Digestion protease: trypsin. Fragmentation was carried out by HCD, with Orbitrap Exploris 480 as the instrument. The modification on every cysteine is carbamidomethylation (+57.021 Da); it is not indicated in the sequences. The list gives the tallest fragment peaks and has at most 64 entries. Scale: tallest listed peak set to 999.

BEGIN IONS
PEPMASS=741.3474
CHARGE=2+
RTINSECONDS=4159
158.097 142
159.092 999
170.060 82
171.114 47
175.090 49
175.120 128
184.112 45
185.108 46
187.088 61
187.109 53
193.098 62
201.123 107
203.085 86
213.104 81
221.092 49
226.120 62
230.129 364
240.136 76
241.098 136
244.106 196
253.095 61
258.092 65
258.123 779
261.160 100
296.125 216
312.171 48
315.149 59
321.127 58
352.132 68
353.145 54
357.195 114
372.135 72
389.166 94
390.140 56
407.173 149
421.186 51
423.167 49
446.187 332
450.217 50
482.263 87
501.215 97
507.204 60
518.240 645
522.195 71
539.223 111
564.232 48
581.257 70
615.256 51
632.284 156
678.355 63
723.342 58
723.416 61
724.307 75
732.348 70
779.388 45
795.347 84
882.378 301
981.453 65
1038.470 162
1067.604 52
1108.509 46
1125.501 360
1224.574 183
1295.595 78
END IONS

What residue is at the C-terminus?
K, that is, lysine.

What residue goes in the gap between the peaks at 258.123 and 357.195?
Measured gap 99.072 versus residue mass 99.068: a match to valine (V).

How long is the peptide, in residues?
Residue count: 13.

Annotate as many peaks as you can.
261.160: y2
421.186: y3
518.240: y4
632.284: y5
795.347: y6
882.378: y7
981.453: y8
1038.470: y9
1125.501: y10
1224.574: y11
1295.595: y12
258.123: b2
357.195: b3
501.215: y4-NH3
615.256: y5-NH3
230.129: a2
732.348: precursor-H2O++
171.114: int AV
187.109: int VS
258.092: int PC
372.135: int NPC
159.092: imm(W)

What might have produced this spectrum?
WAVSGVSYNPCNK (prob. 99%)